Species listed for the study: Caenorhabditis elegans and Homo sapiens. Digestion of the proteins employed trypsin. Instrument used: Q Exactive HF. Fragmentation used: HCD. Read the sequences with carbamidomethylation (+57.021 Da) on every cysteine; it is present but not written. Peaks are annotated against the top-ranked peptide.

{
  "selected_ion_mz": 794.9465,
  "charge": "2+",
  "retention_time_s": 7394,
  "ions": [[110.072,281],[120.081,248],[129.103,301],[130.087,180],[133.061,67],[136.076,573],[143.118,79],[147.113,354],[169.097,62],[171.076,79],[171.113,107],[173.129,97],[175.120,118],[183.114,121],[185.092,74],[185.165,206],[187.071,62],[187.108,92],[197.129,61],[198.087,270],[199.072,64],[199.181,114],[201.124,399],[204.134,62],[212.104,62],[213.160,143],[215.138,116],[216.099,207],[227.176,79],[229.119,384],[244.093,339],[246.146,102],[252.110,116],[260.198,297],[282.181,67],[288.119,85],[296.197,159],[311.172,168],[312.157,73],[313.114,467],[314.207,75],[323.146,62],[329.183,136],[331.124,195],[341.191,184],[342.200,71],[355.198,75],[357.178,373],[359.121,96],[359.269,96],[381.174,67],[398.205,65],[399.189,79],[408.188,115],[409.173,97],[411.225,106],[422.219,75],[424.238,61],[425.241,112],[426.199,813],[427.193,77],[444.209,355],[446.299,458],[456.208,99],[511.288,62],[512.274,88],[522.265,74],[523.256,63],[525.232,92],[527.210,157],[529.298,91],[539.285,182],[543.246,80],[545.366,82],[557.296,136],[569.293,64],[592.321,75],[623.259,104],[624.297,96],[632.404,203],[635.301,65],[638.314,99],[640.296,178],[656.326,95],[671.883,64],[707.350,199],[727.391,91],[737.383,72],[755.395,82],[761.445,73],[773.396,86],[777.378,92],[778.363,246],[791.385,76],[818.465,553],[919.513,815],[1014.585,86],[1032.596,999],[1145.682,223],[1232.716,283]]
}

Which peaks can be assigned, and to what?
y1: 147.11
y2: 260.20
y3: 359.27
y4: 446.30
y5: 545.37
y6: 632.40
y7: 761.45
y8: 818.47
y9: 919.51
y10: 1032.60
y11: 1145.68
y12: 1232.72
b2: 229.12
b3: 357.18
b4: 444.21
b5: 557.30
y1-H2O: 129.10
y1-NH3: 130.09
y10-H2O: 1014.59
y13-H2O(2+): 671.88
b4-H2O: 426.20
b5-H2O: 539.29
a2: 201.12
a3: 329.18
a5: 529.30
internal SV-H2O: 169.10
internal VI-CO: 185.17
internal GE: 187.07
internal SV: 187.11
internal LT-H2O: 197.13
internal QS-H2O: 198.09
internal IL-CO: 199.18
internal VI: 213.16
internal LT: 215.14
internal QS: 216.10
internal IL: 227.18
internal DQ: 244.09
internal TGE: 288.12
internal SIL-H2O: 296.20
internal DQS-H2O: 313.11
internal SIL: 314.21
internal DQS: 331.12

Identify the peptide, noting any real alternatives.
{"IDQSILTGESVSVIK": "confident"}

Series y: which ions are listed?
y1, y2, y3, y4, y5, y6, y7, y8, y9, y10, y11 and y12.

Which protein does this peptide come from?
Calcium-transporting ATPase (sca-1, G5EEK8, Caenorhabditis elegans), residues 177 to 191.

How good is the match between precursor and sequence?
Calculated m/z: 794.9433; error: +4.1 ppm.